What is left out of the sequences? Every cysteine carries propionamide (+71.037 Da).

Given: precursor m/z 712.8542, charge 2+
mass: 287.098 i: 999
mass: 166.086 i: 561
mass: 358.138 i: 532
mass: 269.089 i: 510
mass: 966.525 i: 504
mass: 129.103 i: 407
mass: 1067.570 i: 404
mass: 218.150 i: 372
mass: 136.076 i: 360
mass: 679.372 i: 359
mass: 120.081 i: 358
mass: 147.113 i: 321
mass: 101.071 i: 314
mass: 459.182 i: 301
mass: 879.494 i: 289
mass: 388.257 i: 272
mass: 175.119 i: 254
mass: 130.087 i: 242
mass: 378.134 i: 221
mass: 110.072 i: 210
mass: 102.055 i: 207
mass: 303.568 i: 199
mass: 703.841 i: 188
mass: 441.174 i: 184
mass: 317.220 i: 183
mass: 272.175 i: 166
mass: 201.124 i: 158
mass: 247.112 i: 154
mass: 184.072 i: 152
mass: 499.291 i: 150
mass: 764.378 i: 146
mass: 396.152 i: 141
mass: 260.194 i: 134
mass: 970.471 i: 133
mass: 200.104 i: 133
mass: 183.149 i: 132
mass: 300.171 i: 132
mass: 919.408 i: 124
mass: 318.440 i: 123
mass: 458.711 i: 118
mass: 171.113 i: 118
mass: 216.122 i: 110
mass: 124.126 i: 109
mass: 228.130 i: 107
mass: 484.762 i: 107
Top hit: [Formyl]-GSNATSSLYQAVAK (0.90)
Precursor error: -0.3 ppm
Intensity explained: 64%
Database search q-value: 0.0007
Peak labels:
147.113	y1
218.150	y2
317.220	y3
388.257	y4
679.372	y6
879.494	y8
966.525	y9
1067.570	y10
287.098	b3
358.138	b4
459.182	b5
129.103	y1-H2O
130.087	y1-NH3
201.124	y2-NH3
499.291	y5-NH3
269.089	b3-H2O
441.174	b5-H2O
703.841	parent-H2O++
171.113	internal AV
200.104	internal QA
101.071	immonium Q
136.076	immonium Y

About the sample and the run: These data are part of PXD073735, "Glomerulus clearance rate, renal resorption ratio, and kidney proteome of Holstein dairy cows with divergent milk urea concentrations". Sample species: Bos taurus. Experimental condition: strain: German Holstein; material: kidney cortex and medulla; medium: total mixed ration, 15% crude protein. The digest was prepared with trypsin. The mass spectrometer was Q Exactive HF.